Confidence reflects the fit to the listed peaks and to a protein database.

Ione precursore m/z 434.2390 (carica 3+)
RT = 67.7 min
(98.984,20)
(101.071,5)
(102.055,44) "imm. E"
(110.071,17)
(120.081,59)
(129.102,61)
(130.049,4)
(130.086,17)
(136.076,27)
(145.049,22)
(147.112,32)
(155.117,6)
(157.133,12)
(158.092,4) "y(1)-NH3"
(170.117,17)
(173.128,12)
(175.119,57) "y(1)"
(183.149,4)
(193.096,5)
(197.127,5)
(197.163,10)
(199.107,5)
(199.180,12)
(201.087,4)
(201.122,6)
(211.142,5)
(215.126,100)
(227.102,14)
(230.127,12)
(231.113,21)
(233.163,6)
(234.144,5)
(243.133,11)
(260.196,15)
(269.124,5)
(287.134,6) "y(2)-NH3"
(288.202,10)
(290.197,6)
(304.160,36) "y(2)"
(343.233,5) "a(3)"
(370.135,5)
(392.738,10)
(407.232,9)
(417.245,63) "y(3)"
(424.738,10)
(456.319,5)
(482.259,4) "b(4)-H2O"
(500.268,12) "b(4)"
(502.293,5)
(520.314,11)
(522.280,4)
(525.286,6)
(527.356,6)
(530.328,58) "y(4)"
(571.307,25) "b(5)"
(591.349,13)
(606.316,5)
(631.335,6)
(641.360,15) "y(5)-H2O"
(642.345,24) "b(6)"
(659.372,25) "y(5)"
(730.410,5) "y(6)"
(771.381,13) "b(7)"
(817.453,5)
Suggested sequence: KLEEAAELIER
Estimated probability: 0.90
Elemental formula: C56H97N15O20
Calculated mass: 1299.7034 Da
Error: -6.3 ppm
Intensity explained: 37%
Bonds covered: 7 of 10
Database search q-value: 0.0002
Neutral mass: 1299.695 Da
Residues the ladder does not order: K1-E4

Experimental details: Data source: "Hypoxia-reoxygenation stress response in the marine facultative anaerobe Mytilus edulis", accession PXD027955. Sample from Mytilus edulis. Sample details: material: digestive gland mitochondria; extract: phosphoprotein enrichment; treatment: hypoxia-reoxygenation (10 min anoxia, 15 min reoxygenation). Protein digestion was performed with trypsin. Note that the instrument was Q Exactive.